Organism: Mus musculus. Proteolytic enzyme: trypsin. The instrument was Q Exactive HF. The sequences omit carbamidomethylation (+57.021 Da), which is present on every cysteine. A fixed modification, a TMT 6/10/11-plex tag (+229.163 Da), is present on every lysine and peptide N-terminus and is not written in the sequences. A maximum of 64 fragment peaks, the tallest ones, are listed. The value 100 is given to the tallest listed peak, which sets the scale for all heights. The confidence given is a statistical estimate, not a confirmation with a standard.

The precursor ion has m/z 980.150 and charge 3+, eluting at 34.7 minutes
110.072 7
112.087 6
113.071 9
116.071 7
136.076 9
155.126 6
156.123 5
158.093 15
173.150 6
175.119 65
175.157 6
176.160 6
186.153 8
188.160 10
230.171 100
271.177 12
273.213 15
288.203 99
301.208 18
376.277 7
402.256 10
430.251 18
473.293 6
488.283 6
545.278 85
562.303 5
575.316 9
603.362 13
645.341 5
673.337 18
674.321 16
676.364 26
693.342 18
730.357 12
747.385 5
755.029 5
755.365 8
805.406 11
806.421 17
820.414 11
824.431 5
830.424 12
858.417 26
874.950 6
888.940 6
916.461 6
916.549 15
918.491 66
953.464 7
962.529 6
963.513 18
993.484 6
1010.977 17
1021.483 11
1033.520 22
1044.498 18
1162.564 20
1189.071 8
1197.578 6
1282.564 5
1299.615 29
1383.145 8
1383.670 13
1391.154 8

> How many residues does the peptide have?
Its length is 21 residues.

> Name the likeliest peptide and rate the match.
{"AEDQGQYTCKHEDLETSAELR": 0.99}

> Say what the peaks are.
{"230.17": "intact tag", "288.20": "y2", "545.28": "b3", "918.49": "y8", "175.12": "y1", "1299.62": "y11", "858.42": "b6", "676.36": "y6", "1033.52": "y9", "1162.56": "y10", "301.21": "b1", "430.25": "b2", "673.34": "b4", "1010.98": "b13++", "158.09": "y1-NH3", "273.21": "a1", "830.42": "a6", "730.36": "b5", "271.18": "y2-NH3", "805.41": "y7", "1021.48": "b7", "820.41": "b10++", "402.26": "a2", "575.32": "y5", "136.08": "imm Y", "1189.07": "y18-NH3++", "953.46": "b12++", "110.07": "imm H", "112.09": "imm R-NH3", "488.28": "y4", "888.94": "b11++", "993.48": "a7", "1197.58": "y18++", "645.34": "a4", "1282.56": "b9"}

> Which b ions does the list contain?
b1, b2, b3, b4, b5, b6, b7, b9, b10, b11, b12 and b13.

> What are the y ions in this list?
y1, y2, y4, y5, y6, y7, y8, y9, y10, y11 and y18.

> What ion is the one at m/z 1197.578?
The ion y18++ gives the peak at m/z 1197.578; it corresponds to the last 18 residues (QGQYTCKHEDLETSAELR), charge 2+.